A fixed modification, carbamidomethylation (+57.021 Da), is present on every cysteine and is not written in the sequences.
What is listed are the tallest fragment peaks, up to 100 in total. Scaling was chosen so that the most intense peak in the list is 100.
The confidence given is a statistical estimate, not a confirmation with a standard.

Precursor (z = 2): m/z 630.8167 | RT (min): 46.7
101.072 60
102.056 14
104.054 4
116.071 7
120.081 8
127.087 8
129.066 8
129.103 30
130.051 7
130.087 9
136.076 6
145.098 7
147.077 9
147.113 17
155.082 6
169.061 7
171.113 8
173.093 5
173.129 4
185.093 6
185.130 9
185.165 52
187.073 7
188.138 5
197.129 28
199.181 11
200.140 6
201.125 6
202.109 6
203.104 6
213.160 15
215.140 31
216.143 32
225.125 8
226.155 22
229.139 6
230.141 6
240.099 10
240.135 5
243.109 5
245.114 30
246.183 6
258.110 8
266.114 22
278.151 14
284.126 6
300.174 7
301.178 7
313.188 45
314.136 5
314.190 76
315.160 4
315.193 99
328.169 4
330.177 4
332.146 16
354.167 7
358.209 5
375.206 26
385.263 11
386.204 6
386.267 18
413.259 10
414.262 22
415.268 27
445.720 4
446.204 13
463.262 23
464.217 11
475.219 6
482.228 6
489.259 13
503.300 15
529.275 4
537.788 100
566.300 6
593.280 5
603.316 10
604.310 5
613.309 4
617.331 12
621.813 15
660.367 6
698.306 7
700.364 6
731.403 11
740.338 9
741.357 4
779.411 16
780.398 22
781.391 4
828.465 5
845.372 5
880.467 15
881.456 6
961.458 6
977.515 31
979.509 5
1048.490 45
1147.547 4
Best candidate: EGPPTFEKPKM
Match probability: 99%
Precursor mass error: -2.5 ppm; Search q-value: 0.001; Termini: one end was not made by the enzyme
Peak annotations: 102.06 (a1), 104.05 (imm M), 120.08 (imm F), 169.06 (b2-H2O), 187.07 (b2), 266.11 (b3-H2O), 278.15 (y2), 284.13 (b3), 375.21 (y3), 464.22 (b5-H2O), 475.22 (internal-PTFE), 482.23 (b5), 489.26 (y8++), 503.30 (y4), 529.28 (y9-NH3++), 537.79 (y9++), 566.30 (y10++), 603.32 (internal-PTFEK), 621.81 (p-H2O++), 700.36 (internal-PPTFEK), 740.34 (b7-H2O), 779.41 (y6), 880.47 (y7), 977.52 (y8)

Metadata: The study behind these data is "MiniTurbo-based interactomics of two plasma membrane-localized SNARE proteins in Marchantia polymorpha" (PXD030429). Species sampled: Marchantia polymorpha. Proteins were proteolysed with trypsin. Run on Q Exactive, fragmented with HCD.